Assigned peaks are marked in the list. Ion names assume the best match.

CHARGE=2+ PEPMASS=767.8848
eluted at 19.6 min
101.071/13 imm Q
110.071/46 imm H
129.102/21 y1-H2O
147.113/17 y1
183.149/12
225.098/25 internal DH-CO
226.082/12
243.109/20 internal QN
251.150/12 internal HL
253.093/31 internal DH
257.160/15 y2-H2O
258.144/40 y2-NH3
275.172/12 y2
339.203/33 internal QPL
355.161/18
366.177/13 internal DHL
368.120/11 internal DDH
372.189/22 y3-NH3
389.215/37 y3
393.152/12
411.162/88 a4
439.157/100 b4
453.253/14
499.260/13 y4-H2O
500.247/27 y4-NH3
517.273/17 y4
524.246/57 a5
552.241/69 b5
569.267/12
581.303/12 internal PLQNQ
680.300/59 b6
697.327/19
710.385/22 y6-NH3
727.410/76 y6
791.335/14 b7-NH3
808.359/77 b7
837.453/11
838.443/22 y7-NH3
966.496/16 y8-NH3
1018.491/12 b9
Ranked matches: {"ADDHLQQPLQNQK": "high"}
Modified residues: none
Intensity explained: 90%
Bonds covered: 8 of 12
Stretches of unproven order: A1-H4, P8-L9

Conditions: Conditions of this sample: run type: standard. These are HCD spectra. These are synthetic peptides, not a digest.